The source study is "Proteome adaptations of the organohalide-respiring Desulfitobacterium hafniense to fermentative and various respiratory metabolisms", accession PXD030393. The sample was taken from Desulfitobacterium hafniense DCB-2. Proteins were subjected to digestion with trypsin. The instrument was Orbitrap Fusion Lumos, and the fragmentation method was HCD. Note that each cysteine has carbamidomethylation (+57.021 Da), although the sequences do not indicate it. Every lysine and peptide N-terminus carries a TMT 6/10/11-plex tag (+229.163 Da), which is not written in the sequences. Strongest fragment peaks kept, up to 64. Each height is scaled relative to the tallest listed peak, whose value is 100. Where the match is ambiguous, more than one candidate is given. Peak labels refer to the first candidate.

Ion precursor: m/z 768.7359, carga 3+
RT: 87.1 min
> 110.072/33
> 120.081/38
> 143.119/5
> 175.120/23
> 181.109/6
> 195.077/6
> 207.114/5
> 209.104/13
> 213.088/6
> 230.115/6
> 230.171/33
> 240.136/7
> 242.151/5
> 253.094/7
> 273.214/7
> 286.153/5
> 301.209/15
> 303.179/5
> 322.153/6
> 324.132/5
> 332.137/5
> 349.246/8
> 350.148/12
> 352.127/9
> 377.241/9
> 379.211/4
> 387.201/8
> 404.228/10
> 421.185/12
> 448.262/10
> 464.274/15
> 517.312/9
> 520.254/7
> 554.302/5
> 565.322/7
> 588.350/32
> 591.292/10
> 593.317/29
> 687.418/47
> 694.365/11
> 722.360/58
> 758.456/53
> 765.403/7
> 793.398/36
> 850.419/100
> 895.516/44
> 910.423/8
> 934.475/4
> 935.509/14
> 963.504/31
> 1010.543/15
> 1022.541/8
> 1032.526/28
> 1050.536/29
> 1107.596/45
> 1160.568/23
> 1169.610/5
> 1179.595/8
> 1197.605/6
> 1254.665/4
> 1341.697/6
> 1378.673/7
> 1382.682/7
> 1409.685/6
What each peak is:
* 850.419 = b6
* 722.360 = b4
* 758.456 = y7
* 687.418 = y6
* 1107.596 = y10
* 895.516 = y8
* 120.081 = imm F
* 793.398 = b5
* 230.171 = tag ion
* 110.072 = imm H
* 588.350 = y5
* 963.504 = b7
* 593.317 = b3
* 1050.536 = b8
* 1032.526 = b8-H2O
* 175.120 = y1
* 464.274 = b2
* 301.209 = b1
* 1010.543 = y9
* 935.509 = a7
* 209.104 = internal-HA
* 350.148 = internal-PDH
* 421.185 = internal-PDHA
* 694.365 = a4
* 448.262 = y8++
* 591.292 = internal-PDHAVA
* 404.228 = y3
* 517.312 = y4
* 387.201 = y3-NH3
* 1179.595 = b9-H2O
* 1022.541 = a8
* 520.254 = internal-PDHAV
* 253.094 = internal-DH
* 565.322 = a3
* 765.403 = a5
* 273.214 = a1
* 230.115 = internal-TQ
* 213.088 = internal-PD
* 1409.685 = b11
* 1197.605 = b9
* 1341.697 = y12
* 181.109 = internal-HA-CO
* 1169.610 = a9
* 286.153 = y2-NH3
* 242.151 = internal-AGL
* 554.302 = y10++
* 324.132 = internal-DHA
* 303.179 = y2
* 379.211 = internal-HAVA
* 1254.665 = y11
Assignment: AYEEAGLSFPDHAVAITQR
Probability correct: 99%
Monoisotopic mass: 2303.1749 Da
Mass error: +4.8 ppm
Intensity explained: 90%
Bonds covered: 18 of 18
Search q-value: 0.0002
From protein: Glucose-6-phosphate isomerase (pgi, B8G1G1)
Protein positions: 194-212
Taxon: Desulfitobacterium hafniense
Observed mass: 2303.186 Da
Residues whose order the peaks leave open: none